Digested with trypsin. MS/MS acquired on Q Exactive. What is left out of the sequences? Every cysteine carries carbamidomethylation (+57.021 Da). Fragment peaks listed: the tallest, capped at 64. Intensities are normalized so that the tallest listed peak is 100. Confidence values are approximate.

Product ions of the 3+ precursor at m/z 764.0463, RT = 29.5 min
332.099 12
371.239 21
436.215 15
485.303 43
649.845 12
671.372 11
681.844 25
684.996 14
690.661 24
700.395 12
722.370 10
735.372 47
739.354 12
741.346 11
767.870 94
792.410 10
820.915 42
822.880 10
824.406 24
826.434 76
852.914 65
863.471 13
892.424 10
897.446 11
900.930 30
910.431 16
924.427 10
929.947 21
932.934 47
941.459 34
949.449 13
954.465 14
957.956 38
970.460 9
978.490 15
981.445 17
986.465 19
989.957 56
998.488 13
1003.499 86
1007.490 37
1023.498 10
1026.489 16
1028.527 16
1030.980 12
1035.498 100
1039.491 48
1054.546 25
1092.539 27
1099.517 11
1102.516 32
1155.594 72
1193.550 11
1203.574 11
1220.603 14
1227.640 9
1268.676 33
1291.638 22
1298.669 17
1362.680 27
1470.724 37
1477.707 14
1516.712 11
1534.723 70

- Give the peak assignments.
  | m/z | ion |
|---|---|
| 649.85 | y13-CH4SO++ |
| 671.37 | y7-CH4SO |
| 681.84 | y13++ |
| 735.37 | y7 |
| 739.35 | y14++ |
| 767.87 | y15++ |
| 792.41 | y16-CH4SO++ |
| 820.92 | y17-CH4SO++ |
| 824.41 | y16++ |
| 852.91 | y17++ |
| 863.47 | y8 |
| 900.93 | y18-CH4SO++ |
| 924.43 | y18-NH3++ |
| 932.93 | y18++ |
| 954.47 | b19-H2O++ |
| 957.96 | y19-CH4SO++ |
| 978.49 | y9 |
| 981.45 | y19-NH3++ |
| 989.96 | y19++ |
| 1007.49 | y20-CH4SO++ |
| 1030.98 | y20-NH3++ |
| 1039.49 | y20++ |
| 1092.54 | y10 |
| 1203.57 | y11-NH3 |
| 1220.60 | y11 |
| 1227.64 | y12-CH4SO |
| 1291.64 | y12 |
| 1298.67 | y13-CH4SO |
| 1362.68 | y13 |
| 1470.72 | y15-CH4SO |
| 1477.71 | y14 |
| 1516.71 | y15-H2O |
| 1534.72 | y15 |

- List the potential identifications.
  IVVNCGIGDAAQNDKGLEAAM(ox)K - confident, 99%
Likely interfering peptide: EKITLDPEDPAAVK/2 at m/z 763.41, with b6 700.40, y8 826.43, y9 941.46, y10 1054.55, y11 1155.59, y12 1268.68